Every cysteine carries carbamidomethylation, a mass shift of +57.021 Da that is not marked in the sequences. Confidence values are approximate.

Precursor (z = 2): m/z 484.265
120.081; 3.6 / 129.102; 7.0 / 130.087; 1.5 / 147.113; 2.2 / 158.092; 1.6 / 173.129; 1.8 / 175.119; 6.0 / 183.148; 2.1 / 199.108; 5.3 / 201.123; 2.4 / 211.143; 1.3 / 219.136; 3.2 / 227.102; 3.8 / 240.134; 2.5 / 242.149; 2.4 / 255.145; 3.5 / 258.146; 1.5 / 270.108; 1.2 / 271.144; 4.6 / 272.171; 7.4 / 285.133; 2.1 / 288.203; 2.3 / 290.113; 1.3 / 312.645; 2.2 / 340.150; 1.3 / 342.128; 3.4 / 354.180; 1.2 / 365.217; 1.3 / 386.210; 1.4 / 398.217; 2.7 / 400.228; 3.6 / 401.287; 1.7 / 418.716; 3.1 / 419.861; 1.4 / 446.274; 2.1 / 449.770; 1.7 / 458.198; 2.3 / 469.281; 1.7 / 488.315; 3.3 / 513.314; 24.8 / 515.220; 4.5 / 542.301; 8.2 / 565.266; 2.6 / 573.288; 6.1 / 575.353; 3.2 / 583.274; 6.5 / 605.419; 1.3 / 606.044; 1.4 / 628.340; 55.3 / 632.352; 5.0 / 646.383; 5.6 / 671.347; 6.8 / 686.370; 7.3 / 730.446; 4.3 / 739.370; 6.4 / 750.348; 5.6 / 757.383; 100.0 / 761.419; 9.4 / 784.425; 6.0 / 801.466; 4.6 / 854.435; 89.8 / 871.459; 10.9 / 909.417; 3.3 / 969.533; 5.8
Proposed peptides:
- LPEDLQPR - 0.99
PTMs: none
Monoisotopic mass: 966.5134 Da
Bonds covered: 7 of 7
Source protein: Guanine nucleotide-binding protein subunit beta-like protein (CHLRE_12g495650v5, A0A2K3D224)
Species: Chlamydomonas reinhardtii
Peak assignments: 158.092 is y1-NH3, 175.119 is y1, 183.148 is a2, 199.108 is int. PE-CO, 211.143 is b2, 227.102 is int. PE, 242.149 is int. LQ, 255.145 is y2-NH3, 272.171 is y2, 342.128 is int. PED, 400.228 is y3, 418.716 is y7-H2O++, 513.314 is y4, 583.274 is int. PEDLQ, 628.340 is y5, 739.370 is y6-H2O, 757.383 is y6, 854.435 is y7
Probably co-isolated: GNYTEKDASSLIR (3+, m/z 485.25): 288.203 is y2, 401.287 is y3, 488.315 is y4, 575.353 is y5, 646.383 is y6, 761.419 is y7

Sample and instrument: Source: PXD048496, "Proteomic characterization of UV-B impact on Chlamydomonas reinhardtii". The material is from Chlamydomonas reinhardtii. Recorded for this sample: material: cells, membrane-enriched pellet; treatment: UV-B; time: 16 h; medium: High Salt Medium. The protease here was trypsin. The spectra were recorded on Q Exactive HF.